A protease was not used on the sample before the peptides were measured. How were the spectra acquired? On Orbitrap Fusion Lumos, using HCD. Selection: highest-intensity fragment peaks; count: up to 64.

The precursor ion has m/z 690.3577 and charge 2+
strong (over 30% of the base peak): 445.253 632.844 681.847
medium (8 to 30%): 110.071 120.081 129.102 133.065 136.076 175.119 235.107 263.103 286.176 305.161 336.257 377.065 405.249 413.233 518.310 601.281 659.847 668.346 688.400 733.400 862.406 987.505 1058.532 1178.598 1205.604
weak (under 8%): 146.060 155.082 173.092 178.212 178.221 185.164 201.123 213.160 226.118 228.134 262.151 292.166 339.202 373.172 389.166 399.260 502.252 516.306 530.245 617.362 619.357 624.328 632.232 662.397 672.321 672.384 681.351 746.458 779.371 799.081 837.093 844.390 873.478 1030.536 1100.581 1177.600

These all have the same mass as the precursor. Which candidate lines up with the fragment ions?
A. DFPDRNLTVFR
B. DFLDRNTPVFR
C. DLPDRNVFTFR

B - DFLDRNTPVFR. Match counts for b and y ions: 6 for A, 10 for B and 4 for C.

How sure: secure, 99%
Marked peaks: y1+ (175.119), y4+ (518.310), y5+ (619.357), y6+ (733.400), y7++ (445.253), y10++ (632.844), b2+ (263.103), b7+ (862.406), b9+ (1058.532), b10+ (1205.604), y2-NH3+ (305.161), y8-NH3+ (987.505), y9-NH3+ (1100.581), y10-NH3++ (624.328), b7-H2O+ (844.390), a2+ (235.107), a9+ (1030.536), a10+ (1177.600), p-H2O++ (681.351), p-NH3++ (681.847), imm F (120.081), a10+ iso1 (1178.598)